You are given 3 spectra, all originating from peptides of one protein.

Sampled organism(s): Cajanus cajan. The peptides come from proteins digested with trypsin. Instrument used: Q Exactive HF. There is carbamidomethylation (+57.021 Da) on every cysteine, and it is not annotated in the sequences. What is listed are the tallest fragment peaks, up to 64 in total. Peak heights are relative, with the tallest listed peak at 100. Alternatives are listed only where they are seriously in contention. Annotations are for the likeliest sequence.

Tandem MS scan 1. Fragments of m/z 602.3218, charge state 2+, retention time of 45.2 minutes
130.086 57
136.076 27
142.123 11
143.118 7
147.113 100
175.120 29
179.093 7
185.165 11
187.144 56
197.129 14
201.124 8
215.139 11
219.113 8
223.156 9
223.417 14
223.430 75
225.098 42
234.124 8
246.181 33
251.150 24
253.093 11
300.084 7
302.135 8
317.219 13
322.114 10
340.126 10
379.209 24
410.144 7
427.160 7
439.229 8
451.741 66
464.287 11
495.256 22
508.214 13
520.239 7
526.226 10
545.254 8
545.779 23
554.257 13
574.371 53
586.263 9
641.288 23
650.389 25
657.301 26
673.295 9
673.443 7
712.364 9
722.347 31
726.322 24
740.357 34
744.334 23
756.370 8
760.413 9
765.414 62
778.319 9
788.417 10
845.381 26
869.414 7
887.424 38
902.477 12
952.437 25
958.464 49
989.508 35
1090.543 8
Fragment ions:
y1+ +K	147.113
y2+ +V	246.181
y3+ +A	317.219
y4+ +F	464.287
y6+ +SV	650.389
y7+ +D	765.414
y8+ +H	902.477
y8++	451.741
y9+ +S	989.508
y9++	495.256
y10+ +T	1090.543
y10++	545.779
b2+ +LT	215.139
b4+ +SH	439.229
b5+ +D	554.257
b6+ +S	641.288
b7+ +V	740.357
b8+ +F	887.424
b9+ +A	958.464
y1-NH3+	130.086
b2-H2O+	197.129
b7-H2O+	722.347
b8-H2O+	869.414
a2+	187.144
a7+	712.364
int(FA)	219.113
int(SH)	225.098
int(HD)	253.093
int(DSV)	302.135
int(SHD-H2O)	322.114
int(SHD)	340.126
int(SHDS)	427.160
Sequence: LTSHDSVFAVK - almost certain

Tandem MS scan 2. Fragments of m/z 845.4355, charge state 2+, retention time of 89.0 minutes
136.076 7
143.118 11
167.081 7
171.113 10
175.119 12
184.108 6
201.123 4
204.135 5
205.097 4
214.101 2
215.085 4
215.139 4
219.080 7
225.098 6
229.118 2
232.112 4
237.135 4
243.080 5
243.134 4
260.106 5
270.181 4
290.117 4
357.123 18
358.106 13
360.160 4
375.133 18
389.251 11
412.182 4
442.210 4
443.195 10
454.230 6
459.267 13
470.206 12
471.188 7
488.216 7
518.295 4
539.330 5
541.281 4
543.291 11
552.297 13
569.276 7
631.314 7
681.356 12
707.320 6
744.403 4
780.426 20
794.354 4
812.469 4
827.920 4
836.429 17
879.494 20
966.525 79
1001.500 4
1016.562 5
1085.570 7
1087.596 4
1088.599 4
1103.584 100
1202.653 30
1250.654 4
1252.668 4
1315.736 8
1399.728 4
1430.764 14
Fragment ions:
y1+ +R	175.119
y3+ +TL	389.251
y4+ +E	518.295
y5+ +Y	681.356
y6+ +V	780.426
y7+ +V	879.494
y8+ +S	966.525
y9+ +H	1103.584
y9++	552.297
y10+ +V	1202.653
y11+ +L	1315.736
y12+ +D	1430.764
b2+ +QM	260.106
b3+ +D	375.133
b4+ +L	488.216
y9-H2O+	1085.570
y9-H2O++	543.291
b2-NH3+	243.080
b3-H2O+	357.123
b3-NH3+	358.106
b4-H2O+	470.206
b4-NH3+	471.188
b5-H2O+	569.276
b6-NH3+	707.320
b7-NH3+	794.354
a2+	232.112
prec-H2O++	836.429
int(DL-CO)	201.123
int(TL)	215.139
int(HS)	225.098
int(DL)	229.118
int(VH)	237.135
int(MDL)	360.160
Imm-Y	136.076
Sequence: QMDLVHSVVYETLR - almost certain

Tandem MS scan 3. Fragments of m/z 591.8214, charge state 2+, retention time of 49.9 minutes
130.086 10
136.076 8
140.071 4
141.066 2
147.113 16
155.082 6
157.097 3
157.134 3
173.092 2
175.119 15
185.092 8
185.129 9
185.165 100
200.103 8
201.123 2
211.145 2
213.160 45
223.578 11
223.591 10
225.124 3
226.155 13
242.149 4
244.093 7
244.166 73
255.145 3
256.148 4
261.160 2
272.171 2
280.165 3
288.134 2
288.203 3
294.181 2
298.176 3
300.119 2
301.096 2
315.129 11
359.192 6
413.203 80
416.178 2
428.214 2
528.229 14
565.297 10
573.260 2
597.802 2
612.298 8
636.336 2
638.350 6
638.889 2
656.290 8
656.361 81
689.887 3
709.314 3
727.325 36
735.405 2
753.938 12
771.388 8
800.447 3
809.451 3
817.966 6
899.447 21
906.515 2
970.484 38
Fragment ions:
y1+ +K	147.113
y2+ +P	244.166
y3+ +D	359.192
y6+ +PSL	656.361
y7+ +D	771.388
y9+ +GA	899.447
y10+ +A	970.484
b2+ +VL	213.160
y1-NH3+	130.086
y2-H2O+	226.155
y6-H2O+	638.350
y8-NH3++	413.203
a2+	185.165
int(PS-CO)	157.097
int(LA-CO)	157.134
int(PS)	185.092
int(LA)	185.129
int(AGA)	200.103
int(SL)	201.123
int(LAG)	242.149
int(GAD)	244.093
int(PSL-H2O)	280.165
int(PSL)	298.176
int(DPS)	300.119
int(AGAD)	315.129
Sequence: VLAGADPSLDPK - almost certain

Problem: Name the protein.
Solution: Allene oxide synthase, chloroplastic (KK1_034946, A0A151RMB3).

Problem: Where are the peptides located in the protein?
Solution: VLAGADPSLDPK (191-202), QMDLVHSVVYETLR (333-346), LTSHDSVFAVK (364-374).

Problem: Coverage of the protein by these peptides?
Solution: covered=37; length=472 residues; coverage=8%